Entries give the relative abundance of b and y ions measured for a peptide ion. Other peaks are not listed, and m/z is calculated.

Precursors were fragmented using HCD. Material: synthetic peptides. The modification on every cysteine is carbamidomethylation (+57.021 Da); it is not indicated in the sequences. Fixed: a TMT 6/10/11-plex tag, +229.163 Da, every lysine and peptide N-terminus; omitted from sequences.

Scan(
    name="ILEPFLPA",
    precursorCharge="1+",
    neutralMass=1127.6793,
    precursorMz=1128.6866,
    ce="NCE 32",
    peak_mz=np.array([187.108, 300.192, 343.254, 456.338, 544.313, 585.381, 682.434, 829.502, 942.586]),
    y=np.array([700, 300, 3401, 3501, 300, 10000, 1200, 5098, 3701]),
    label=["y2", "y3", "b1", "b2", "y5", "b3", "b4", "b5", "b6"]
)

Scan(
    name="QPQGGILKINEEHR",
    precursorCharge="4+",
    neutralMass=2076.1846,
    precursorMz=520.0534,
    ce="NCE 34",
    peak_mz=np.array([156.593, 175.119, 312.178, 342.657, 358.229, 385.554, 399.199, 423.249, 441.220, 455.282, 460.944, 498.958, 570.263, 573.995, 577.828, 583.340, 634.370, 640.362, 640.908, 684.306, 690.912, 697.383, 719.422, 747.933, 797.390, 810.467, 811.962]),
    y=np.array([100, 1500, 2400, 300, 8901, 100, 400, 400, 1000, 500, 200, 400, 1300, 300, 5200, 1300, 8799, 1000, 1899, 3000, 1700, 3999, 2400, 10000, 1400, 1200, 400]),
    label=["y2^2", "y1", "y2", "y5^2", "b1", "y7^3", "y6^2", "y8^3", "y3", "b2", "y9^3", "y11^3", "y4", "y13^3", "y7^2", "b3", "y8^2", "b4", "b8^2", "y5", "y9^2", "b5", "y10^2", "y11^2", "y6", "b6", "y12^2"]
)

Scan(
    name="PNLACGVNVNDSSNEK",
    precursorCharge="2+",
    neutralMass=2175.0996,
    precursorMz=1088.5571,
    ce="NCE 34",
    peak_mz=np.array([376.276, 441.266, 505.318, 554.350, 619.361, 625.387, 706.393, 785.418, 793.425, 842.439, 868.428, 908.452, 941.508, 1022.495, 1055.551, 1121.564, 1154.619, 1235.607, 1268.662, 1334.675, 1383.689, 1391.696, 1470.721, 1551.727, 1557.753, 1622.764, 1800.838]),
    y=np.array([6099, 3799, 2000, 5898, 1899, 6099, 1801, 3201, 10000, 2600, 300, 1400, 3899, 3000, 2900, 1300, 1801, 3000, 700, 500, 2800, 1500, 400, 1100, 200, 900, 300]),
    label=["y1", "b2", "y2", "b3", "y3", "b4", "y4", "b5", "y5", "b6", "y14^2", "y6", "b7", "y7", "b8", "y8", "b9", "y9", "b10", "y10", "b11", "y11", "b12", "y12", "b13", "y13", "b15"]
)

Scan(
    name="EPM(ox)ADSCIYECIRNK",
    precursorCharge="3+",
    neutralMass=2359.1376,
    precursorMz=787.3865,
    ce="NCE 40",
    peak_mz=np.array([323.714, 359.213, 376.276, 380.256, 456.266, 460.271, 490.319, 603.301, 646.420, 662.866, 674.338, 742.881, 759.504, 786.397, 789.365, 843.911, 879.429, 919.534, 1036.428, 1048.577, 1211.640, 1324.724, 1484.755, 1571.787, 1686.814, 1757.851]),
    y=np.array([200, 10000, 5000, 200, 800, 1801, 2200, 300, 600, 800, 200, 500, 300, 3701, 600, 600, 1300, 1000, 300, 1300, 2200, 600, 500, 500, 400, 300]),
    label=["y3^2", "b1", "y1", "y4^2", "b2", "y5^2", "y2", "b3", "y3", "y8^2", "b4", "y9^2", "y4", "y10^2", "b5", "y11^2", "y12^2", "y5", "b7", "y6", "y7", "y8", "y9", "y10", "y11", "y12"]
)

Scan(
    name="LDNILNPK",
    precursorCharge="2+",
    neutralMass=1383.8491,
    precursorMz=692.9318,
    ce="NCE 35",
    peak_mz=np.array([343.254, 376.276, 458.281, 473.328, 572.324, 587.371, 685.408, 700.456, 798.492, 813.540, 912.535, 927.582, 1042.609]),
    y=np.array([2100, 1700, 4500, 10000, 2100, 2000, 2200, 1300, 1300, 300, 1801, 700, 300]),
    label=["b1", "y1", "b2", "y2", "b3", "y3", "b4", "y4", "b5", "y5", "b6", "y6", "y7"]
)

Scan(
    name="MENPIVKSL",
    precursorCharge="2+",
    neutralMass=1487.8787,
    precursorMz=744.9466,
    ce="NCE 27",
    peak_mz=np.array([361.211, 443.302, 490.253, 576.392, 604.296, 635.883, 675.460, 679.399, 701.349, 788.544, 814.433, 885.597, 913.501, 999.640, 1128.683]),
    y=np.array([3899, 200, 6099, 3401, 6001, 10000, 2100, 6001, 500, 400, 1801, 4500, 2000, 2600, 1500]),
    label=["b1", "y6^2", "b2", "y3", "b3", "b7^2", "y4", "b8^2", "b4", "y5", "b5", "y6", "b6", "y7", "y8"]
)

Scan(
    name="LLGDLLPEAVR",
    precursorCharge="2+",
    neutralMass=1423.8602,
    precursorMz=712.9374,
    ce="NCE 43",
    peak_mz=np.array([175.119, 274.187, 343.254, 345.224, 456.338, 474.267, 513.360, 571.320, 628.387, 684.404, 741.471, 797.488, 854.555, 912.515, 969.536, 1080.650, 1082.620, 1151.687]),
    y=np.array([7598, 700, 7202, 5000, 1700, 300, 700, 2500, 10000, 700, 4900, 5200, 3101, 400, 1300, 400, 1801, 100]),
    label=["y1", "y2", "b1", "y3", "b2", "y4", "b3", "y5", "b4", "y6", "b5", "y7", "b6", "y8", "y9", "b8", "y10", "b9"]
)

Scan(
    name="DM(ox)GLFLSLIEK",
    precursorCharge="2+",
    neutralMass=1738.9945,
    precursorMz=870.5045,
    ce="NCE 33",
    peak_mz=np.array([345.197, 376.276, 492.233, 505.318, 549.254, 618.402, 662.338, 731.486, 809.406, 818.518, 922.491, 931.603, 1009.523, 1078.671, 1122.607, 1191.755, 1235.691, 1248.776, 1364.733, 1395.812]),
    y=np.array([5698, 10000, 1300, 6499, 800, 3701, 2400, 2600, 2400, 5898, 1801, 2900, 1000, 2300, 900, 400, 900, 1100, 800, 300]),
    label=["b1", "y1", "b2", "y2", "b3", "y3", "b4", "y4", "b5", "y5", "b6", "y6", "b7", "y7", "b8", "y8", "b9", "y9", "b10", "y10"]
)

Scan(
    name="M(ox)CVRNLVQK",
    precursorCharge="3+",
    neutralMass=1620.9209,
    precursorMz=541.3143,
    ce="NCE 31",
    peak_mz=np.array([252.671, 302.205, 376.276, 377.206, 396.707, 453.728, 493.819, 504.334, 510.270, 537.236, 543.353, 559.804, 603.403, 623.369, 636.305, 830.530, 1245.730]),
    y=np.array([600, 600, 3999, 500, 2100, 1500, 800, 10000, 700, 500, 1801, 900, 4700, 3000, 800, 2500, 300]),
    label=["y2^2", "y3^2", "y1", "b1", "b4^2", "b5^2", "y6^2", "y2", "b6^2", "b2", "y7^2", "b7^2", "y3", "y8^2", "b3", "y5", "y8"]
)